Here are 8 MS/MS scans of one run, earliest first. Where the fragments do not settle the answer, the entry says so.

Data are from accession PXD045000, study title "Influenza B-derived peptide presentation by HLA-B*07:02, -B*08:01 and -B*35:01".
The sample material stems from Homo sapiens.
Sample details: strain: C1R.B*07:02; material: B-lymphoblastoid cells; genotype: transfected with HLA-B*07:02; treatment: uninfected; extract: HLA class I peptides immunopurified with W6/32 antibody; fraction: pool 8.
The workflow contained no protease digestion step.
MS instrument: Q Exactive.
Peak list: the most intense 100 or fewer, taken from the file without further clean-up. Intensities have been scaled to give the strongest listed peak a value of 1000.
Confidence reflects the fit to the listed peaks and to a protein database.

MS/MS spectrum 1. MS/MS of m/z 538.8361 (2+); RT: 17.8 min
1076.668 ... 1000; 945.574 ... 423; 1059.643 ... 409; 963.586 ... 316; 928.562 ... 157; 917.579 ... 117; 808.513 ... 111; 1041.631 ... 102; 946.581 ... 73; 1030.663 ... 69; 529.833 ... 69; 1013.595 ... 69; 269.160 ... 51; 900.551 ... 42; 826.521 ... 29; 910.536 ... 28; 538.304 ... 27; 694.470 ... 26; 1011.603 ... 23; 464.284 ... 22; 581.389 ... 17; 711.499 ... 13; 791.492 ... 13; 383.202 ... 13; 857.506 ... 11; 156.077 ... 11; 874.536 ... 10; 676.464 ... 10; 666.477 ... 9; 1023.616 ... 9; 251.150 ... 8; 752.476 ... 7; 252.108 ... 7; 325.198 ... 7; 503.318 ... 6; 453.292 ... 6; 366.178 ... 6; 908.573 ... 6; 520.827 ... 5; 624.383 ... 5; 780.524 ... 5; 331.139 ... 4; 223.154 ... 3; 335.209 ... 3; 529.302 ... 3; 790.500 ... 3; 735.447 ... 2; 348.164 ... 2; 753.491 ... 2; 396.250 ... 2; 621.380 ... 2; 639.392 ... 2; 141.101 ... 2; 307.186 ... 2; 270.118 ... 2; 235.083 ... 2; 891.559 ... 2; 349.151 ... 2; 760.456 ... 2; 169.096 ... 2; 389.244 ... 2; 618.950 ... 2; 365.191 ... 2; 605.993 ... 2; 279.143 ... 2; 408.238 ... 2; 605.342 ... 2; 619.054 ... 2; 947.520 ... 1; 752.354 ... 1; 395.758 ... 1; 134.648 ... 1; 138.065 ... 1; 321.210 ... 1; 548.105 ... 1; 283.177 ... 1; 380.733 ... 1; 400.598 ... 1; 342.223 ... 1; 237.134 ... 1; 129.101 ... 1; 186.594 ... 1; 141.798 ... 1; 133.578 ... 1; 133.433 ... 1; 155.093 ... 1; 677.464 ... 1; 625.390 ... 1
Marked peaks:
269.160 y2 +HL
383.202 y3 +N
624.383 y5 +KL
752.476 y6 +K
908.573 y7 +R
503.318 y8^2+ +P
169.096 b2 +AP
325.198 b3 +R
453.292 b4 +K
581.389 b5 +K
694.470 b6 +L
808.513 b7 +N
945.574 b8 +H
251.150 y2-18
365.191 y3-18
366.178 y3-17
735.447 y6-17
891.559 y7-17
307.186 b3-18
676.464 b6-18
790.500 b7-18
791.492 b7-17
395.758 b7-18^2+
396.250 b7-17^2+
464.284 b8-18^2+
141.101 a2
666.477 a6
780.524 a7
917.579 a8
529.833 precursor-18^2+
1076.668 precursor
625.390 y5 isotope
677.464 b6-18 isotope
946.581 b8 isotope
Likeliest peptide: APRKKLNHL
Conf.: confident
Mods: none
Formula: C48H85N17O11
Mass error: -3.5 ppm
Explained intensity: 59%
Bonds covered: 8 of 8
Protein: Condensin-2 complex subunit G2 (NCAPG2, Q86XI2)
Organism: Homo sapiens

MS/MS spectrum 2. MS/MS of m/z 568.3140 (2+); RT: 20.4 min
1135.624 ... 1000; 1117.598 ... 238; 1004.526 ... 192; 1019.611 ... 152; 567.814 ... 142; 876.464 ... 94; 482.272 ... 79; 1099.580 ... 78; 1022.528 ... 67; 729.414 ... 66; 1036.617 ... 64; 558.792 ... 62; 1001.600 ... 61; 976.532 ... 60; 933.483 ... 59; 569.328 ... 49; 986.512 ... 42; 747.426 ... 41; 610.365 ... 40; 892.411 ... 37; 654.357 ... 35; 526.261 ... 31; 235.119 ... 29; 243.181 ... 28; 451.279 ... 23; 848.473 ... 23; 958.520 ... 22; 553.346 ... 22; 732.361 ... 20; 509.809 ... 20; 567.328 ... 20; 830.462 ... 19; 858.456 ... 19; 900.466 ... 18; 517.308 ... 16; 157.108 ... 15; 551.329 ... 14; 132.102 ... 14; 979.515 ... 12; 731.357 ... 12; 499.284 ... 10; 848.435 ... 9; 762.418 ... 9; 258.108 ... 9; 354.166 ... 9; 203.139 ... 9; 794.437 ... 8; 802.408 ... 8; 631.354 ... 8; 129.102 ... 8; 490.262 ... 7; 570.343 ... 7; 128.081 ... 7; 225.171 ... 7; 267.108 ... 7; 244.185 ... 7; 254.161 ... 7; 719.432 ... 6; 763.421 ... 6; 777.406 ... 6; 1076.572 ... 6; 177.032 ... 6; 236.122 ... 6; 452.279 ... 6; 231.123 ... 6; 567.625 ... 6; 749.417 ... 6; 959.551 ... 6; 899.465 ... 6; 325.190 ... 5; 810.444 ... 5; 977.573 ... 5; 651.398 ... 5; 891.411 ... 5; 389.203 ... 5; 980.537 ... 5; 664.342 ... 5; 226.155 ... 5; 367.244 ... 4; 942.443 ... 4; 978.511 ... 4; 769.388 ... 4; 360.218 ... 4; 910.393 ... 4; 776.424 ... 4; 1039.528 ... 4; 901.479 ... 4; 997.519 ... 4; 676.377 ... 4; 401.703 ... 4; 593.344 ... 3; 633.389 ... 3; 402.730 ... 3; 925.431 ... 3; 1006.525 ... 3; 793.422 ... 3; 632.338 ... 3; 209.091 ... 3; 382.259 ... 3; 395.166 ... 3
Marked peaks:
132.102 y1 +L
203.139 y2 +A
389.203 y4 +EG
526.261 y5 +H
654.357 y6 +K
769.388 y7 +D
979.515 y9 +PL
490.262 y9^2+
254.161 b2 +RP
367.244 b3 +L
482.272 b4 +D
610.365 b5 +K
747.426 b6 +H
876.464 b7 +E
933.483 b8 +G
1004.526 b9 +A
593.344 b5-17
729.414 b6-18
858.456 b7-18
986.512 b9-18
719.432 a6
848.473 a7
976.532 a9
1135.624 precursor
258.108 int(EGA)
395.166 int(HEGA)
Likeliest peptide: RPLDKHEGAL
Conf.: confident
Mods: none
Formula: C49H82N16O15
Mass error: -1.0 ppm
Explained intensity: 55%
Bonds covered: 9 of 9
Protein: Programmed cell death 6-interacting protein (PDCD6IP, Q8WUM4)
Organism: Homo sapiens

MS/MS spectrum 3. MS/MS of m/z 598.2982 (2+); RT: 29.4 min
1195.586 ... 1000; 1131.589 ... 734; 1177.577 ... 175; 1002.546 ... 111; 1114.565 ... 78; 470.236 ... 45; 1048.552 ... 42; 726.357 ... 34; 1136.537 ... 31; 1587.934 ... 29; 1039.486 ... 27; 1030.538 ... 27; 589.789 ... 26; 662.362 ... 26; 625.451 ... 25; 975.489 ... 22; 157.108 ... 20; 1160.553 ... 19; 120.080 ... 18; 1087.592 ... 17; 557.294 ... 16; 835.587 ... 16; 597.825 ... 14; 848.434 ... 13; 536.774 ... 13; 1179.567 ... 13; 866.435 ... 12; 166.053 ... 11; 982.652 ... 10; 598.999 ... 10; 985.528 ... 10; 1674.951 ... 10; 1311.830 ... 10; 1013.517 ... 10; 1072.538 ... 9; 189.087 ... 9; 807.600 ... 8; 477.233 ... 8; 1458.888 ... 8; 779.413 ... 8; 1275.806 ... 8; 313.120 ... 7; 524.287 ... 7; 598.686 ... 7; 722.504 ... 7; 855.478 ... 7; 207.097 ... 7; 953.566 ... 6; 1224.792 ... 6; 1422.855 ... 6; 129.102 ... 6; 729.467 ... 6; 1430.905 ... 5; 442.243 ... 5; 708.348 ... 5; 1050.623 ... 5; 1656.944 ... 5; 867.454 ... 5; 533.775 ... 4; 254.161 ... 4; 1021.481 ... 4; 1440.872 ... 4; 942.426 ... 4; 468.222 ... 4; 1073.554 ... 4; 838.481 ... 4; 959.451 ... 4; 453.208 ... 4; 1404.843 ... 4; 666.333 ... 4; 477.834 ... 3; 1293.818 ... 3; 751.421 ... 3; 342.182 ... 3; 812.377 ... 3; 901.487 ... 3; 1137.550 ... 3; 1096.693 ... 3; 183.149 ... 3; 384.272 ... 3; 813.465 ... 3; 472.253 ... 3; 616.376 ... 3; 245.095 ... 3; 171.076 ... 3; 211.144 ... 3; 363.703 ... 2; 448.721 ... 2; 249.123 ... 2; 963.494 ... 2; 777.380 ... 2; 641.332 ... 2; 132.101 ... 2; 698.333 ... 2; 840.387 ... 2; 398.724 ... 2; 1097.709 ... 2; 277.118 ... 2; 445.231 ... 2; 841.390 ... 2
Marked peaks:
166.053 y1 +M(ox)
313.120 y2 +F
726.357 y6
942.426 y8 +TD
1039.486 y9 +P
254.161 b2 +RP
470.236 b4 +TD
342.182 b6^2+ +GR
398.724 b7^2+ +L
442.243 b8^2+ +S
1030.538 b9 +F
249.123 y2-64
662.362 y6-64
708.348 y6-18
975.489 y9-64
1021.481 y9-18
453.208 b4-17
666.333 b6-17
779.413 b7-17
1013.517 b9-17
1002.546 a9
1195.586 precursor
120.080 immonium F
Likeliest peptide: RPTDGRLSFM(ox)
Conf.: fairly confident
Mods: oxidation on M10
Formula: C50H82N16O16S
Mass error: +0.3 ppm
Explained intensity: 47%
Bonds covered: 7 of 9
Protein: F-box only protein 7 (FBXO7, Q9Y3I1)
Organism: Homo sapiens

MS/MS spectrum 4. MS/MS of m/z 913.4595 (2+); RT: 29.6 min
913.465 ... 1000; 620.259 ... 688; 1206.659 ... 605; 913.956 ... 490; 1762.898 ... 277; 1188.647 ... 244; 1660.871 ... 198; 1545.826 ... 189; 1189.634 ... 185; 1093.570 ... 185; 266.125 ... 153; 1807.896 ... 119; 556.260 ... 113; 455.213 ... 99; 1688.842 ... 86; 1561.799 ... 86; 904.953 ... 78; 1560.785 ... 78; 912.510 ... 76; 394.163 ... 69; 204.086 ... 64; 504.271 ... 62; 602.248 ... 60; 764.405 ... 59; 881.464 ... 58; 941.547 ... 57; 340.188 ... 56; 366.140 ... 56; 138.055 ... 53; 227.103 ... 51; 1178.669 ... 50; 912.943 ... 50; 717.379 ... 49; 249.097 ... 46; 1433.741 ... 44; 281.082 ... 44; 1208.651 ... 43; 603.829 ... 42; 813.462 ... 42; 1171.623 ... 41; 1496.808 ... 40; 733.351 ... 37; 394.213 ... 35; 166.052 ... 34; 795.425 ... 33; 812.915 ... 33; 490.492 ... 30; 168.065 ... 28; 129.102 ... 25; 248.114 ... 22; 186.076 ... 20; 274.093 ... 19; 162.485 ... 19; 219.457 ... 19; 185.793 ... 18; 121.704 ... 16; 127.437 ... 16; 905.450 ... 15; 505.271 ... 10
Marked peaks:
166.052 y1 +M(ox)
281.082 y2 +D
394.163 y3 +L
620.259 y5 +PE
733.351 y6 +I
1560.785 y13
1688.842 y14 +Q
266.125 b2 +HQ
394.213 b3 +K
764.405 b6 +QLE
1093.570 b9 +SNK
1206.659 b10 +I
603.829 b10^2+
1545.826 b13 +PEL
1660.871 b14 +D
556.260 y5-64
602.248 y5-18
248.114 b2-18
249.097 b2-17
504.271 b4-18
1188.647 b10-18
1189.634 b10-17
1178.669 a10
881.464 precursor-64^2+
904.953 precursor-17^2+
227.103 int(PE)
340.188 int(IPE)
455.213 int(PELD)
505.271 b4-18 isotope
905.450 precursor-17^2+ isotope
1561.799 y13 isotope
Likeliest peptide: HQKQLESNKIPELDM(ox)
Conf.: confident
Mods: oxidation on M15
Formula: C77H128N22O27S
Mass error: +0.2 ppm
Explained intensity: 57%
Bonds covered: 9 of 14
Protein: Prosaposin (PSAP, P07602)
Organism: Homo sapiens

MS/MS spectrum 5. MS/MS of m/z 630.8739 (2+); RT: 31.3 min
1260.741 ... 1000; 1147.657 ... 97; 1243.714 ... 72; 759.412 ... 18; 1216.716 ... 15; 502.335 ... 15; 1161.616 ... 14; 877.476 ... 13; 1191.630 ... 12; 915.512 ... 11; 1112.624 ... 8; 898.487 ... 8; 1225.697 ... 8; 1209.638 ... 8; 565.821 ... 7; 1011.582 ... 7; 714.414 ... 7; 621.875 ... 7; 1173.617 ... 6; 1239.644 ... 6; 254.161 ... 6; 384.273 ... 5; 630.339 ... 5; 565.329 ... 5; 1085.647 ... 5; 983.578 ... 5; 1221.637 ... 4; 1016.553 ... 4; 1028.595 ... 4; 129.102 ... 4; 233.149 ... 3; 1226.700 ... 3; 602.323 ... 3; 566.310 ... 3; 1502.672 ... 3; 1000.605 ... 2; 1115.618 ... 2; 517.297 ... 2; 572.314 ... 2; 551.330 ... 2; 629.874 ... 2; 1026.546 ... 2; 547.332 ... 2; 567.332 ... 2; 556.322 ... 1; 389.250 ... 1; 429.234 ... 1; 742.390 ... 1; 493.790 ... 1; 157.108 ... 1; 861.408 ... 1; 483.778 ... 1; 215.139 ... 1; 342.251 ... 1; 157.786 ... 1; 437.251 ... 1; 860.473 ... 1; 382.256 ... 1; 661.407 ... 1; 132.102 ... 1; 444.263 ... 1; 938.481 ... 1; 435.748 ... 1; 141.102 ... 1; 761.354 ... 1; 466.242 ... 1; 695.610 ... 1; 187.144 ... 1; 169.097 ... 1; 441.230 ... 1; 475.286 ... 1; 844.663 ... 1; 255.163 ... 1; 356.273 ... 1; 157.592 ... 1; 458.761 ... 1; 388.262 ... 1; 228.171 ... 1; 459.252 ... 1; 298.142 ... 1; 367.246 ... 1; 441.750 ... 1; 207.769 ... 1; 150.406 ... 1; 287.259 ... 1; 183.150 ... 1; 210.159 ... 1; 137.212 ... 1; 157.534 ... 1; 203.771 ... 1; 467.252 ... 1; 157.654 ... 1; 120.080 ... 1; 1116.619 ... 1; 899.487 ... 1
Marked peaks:
132.102 y1 +L
233.149 y2 +T
502.335 y4 +RI
714.414 y6 +PD
877.476 y7 +Y
517.297 y8^2+ +R
228.171 b2 +KV
384.273 b3 +R
547.332 b4 +Y
759.412 b6 +PD
915.512 b7 +R
1028.595 b8 +I
565.329 b9^2+ +T
215.139 y2-18
1016.553 y8-17
1115.618 y9-17
210.159 b2-18
367.246 b3-17
742.390 b6-17
898.487 b7-17
1011.582 b8-17
1112.624 b9-17
556.322 b9-18^2+
356.273 a3
1000.605 a8
621.875 precursor-18^2+
1260.741 precursor
899.487 b7-17 isotope
1116.619 y9-17 isotope
Likeliest peptide: KVRYPDRITL
Conf.: fairly confident
Mods: none
Formula: C57H97N17O15
Mass error: -1.4 ppm
Explained intensity: 78%
Bonds covered: 7 of 9
Protein: Serine/threonine-protein phosphatase 4 catalytic subunit (PPP4C, P60510)
Organism: Homo sapiens

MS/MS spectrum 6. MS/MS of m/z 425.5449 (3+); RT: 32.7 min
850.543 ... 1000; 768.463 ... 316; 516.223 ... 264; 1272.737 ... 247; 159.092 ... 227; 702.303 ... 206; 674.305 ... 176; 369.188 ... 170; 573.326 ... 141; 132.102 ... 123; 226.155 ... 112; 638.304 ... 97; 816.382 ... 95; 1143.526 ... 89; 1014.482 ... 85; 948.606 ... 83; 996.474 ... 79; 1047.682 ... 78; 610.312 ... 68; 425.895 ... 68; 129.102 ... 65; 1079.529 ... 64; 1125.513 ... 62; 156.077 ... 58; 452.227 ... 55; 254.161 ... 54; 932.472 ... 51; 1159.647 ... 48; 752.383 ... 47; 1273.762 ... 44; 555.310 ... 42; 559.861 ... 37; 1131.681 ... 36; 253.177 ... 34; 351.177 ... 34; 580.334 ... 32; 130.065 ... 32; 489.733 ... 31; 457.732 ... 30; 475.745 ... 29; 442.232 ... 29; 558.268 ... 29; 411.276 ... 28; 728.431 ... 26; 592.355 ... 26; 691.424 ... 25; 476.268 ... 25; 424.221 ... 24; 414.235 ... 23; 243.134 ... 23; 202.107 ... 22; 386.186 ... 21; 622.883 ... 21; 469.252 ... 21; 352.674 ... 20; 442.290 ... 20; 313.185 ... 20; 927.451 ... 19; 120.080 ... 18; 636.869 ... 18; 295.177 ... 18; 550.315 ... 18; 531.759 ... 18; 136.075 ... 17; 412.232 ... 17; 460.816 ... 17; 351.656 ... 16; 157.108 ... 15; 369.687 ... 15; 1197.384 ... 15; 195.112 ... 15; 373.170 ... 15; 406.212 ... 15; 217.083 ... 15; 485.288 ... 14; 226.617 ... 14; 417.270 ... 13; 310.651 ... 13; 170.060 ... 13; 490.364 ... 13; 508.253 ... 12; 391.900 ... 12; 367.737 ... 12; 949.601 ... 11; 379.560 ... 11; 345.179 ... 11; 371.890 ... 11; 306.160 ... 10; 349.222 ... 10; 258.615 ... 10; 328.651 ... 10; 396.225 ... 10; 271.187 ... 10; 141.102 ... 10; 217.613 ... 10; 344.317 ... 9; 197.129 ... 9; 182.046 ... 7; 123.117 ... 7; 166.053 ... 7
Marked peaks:
132.102 y1 +L
476.268 y4 +KSE
573.326 y5 +P
254.161 b2 +RP
369.188 b3 +D
516.223 b4 +M(ox)
258.615 b4^2+
702.303 b5 +W
351.656 b5^2+
927.451 b7 +PK
1014.482 b8 +S
1143.526 b9 +E
243.134 y2-18
555.310 y5-18
351.177 b3-18
452.227 b4-64
638.304 b5-64
996.474 b8-18
1079.529 b9-64
1125.513 b9-18
674.305 a5
295.177 int(PKS-18)
313.185 int(PKS)
345.179 int(KSE)
412.232 int(WPK)
442.232 int(PKSE)
159.092 immonium W
Likeliest peptide: RPDM(ox)WPKSEL
Conf.: confident
Mods: oxidation on M4
Formula: C56H87N15O17S
Mass error: +0.3 ppm
Explained intensity: 39%
Bonds covered: 8 of 9
Protein: Transformation/transcription domain-associated protein (TRRAP, Q9Y4A5)
Organism: Homo sapiens

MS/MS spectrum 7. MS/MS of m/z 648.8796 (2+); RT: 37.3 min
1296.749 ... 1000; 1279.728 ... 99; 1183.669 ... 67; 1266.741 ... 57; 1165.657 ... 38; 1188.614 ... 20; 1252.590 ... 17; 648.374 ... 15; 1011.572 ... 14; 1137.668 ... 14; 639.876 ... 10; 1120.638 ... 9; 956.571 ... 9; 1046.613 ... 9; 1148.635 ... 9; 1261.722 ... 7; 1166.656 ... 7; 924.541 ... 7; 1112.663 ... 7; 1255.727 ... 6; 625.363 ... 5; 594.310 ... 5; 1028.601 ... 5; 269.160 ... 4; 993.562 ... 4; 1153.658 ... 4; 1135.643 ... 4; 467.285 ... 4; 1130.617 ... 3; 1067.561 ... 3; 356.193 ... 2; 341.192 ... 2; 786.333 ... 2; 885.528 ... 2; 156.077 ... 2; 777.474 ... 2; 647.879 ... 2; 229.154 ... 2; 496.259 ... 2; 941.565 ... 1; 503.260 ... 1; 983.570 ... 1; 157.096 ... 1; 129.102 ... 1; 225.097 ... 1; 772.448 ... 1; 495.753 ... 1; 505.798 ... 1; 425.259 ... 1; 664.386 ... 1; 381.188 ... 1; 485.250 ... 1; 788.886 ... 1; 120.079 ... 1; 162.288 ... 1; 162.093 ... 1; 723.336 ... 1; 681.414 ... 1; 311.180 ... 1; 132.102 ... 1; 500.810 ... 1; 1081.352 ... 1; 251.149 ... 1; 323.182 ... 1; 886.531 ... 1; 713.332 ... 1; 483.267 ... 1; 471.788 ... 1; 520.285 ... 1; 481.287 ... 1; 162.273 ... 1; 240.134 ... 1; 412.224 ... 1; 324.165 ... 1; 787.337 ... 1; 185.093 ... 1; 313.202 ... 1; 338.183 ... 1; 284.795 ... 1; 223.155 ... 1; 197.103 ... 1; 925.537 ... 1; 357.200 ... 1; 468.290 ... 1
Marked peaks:
132.102 y1 +L
269.160 y2 +H
356.193 y3 +S
503.260 y4 +F
772.448 y6 +RL
885.528 y7 +L
956.571 y8 +A
1112.663 y9 +R
185.093 b2 +SP
341.192 b3 +R
412.224 b4 +A
681.414 b6 +LR
941.565 b8 +LF
1028.601 b9 +S
1165.657 b10 +H
251.149 y2-18
338.183 y3-18
485.250 y4-18
323.182 b3-18
324.165 b3-17
664.386 b6-17
777.474 b7-17
924.541 b8-17
1011.572 b9-17
505.798 b9-18^2+
1148.635 b10-17
157.096 a2
313.202 a3
1137.668 a10
639.876 precursor-18^2+
1296.749 precursor
120.079 immonium F
357.200 y3 isotope
886.531 y7 isotope
925.537 b8-17 isotope
1166.656 b10 isotope
Likeliest peptide: SPRALRLFSHL
Conf.: tentative

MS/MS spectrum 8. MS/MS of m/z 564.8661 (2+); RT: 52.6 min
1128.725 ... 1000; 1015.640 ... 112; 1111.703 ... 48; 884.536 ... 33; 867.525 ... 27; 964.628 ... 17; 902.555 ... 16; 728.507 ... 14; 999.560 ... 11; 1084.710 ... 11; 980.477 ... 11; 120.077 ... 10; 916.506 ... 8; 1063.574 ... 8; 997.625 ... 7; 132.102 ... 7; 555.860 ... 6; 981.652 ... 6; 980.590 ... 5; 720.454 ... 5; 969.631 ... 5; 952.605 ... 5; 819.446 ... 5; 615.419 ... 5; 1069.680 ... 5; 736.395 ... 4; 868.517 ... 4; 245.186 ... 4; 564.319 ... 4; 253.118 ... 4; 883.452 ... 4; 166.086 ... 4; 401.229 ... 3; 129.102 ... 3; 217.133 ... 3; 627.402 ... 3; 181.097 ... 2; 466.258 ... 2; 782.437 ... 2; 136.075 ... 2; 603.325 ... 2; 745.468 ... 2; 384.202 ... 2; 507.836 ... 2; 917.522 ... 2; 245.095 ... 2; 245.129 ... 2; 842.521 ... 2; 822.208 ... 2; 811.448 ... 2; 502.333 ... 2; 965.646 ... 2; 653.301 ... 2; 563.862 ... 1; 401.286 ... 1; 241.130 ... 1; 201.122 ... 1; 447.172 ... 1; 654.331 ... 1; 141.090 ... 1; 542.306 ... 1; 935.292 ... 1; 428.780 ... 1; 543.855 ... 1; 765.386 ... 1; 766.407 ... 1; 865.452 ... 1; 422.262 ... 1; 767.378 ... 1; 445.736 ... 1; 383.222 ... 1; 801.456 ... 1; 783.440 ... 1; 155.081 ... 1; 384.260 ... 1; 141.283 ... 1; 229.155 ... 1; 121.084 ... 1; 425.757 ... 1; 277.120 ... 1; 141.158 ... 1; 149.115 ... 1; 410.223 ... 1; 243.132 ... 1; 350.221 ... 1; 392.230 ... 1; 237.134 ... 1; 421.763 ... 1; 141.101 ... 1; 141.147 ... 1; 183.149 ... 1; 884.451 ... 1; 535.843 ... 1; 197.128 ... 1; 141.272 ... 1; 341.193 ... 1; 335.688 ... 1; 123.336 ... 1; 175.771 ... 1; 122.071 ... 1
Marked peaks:
132.102 y1 +L
245.186 y2 +I
401.286 y3 +R
502.333 y4 +T
615.419 y5 +L
728.507 y6 +L
981.652 y8 +PR
245.129 b2 +FP
401.229 b3 +R
627.402 b5 +LL
884.536 b7 +TR
997.625 b8 +I
384.260 y3-17
964.628 y8-17
383.222 b3-18
384.202 b3-17
867.525 b7-17
980.590 b8-17
217.133 a2
969.631 a8
555.860 precursor-18^2+
1128.725 precursor
Likeliest peptide: FPRLLTRIL
Conf.: fairly confident
Mods: none
Formula: C54H93N15O11
Mass error: -0.2 ppm
Explained intensity: 77%
Bonds covered: 8 of 8
Protein: COMM domain-containing protein 10 (COMMD10, Q9Y6G5)
Organism: Homo sapiens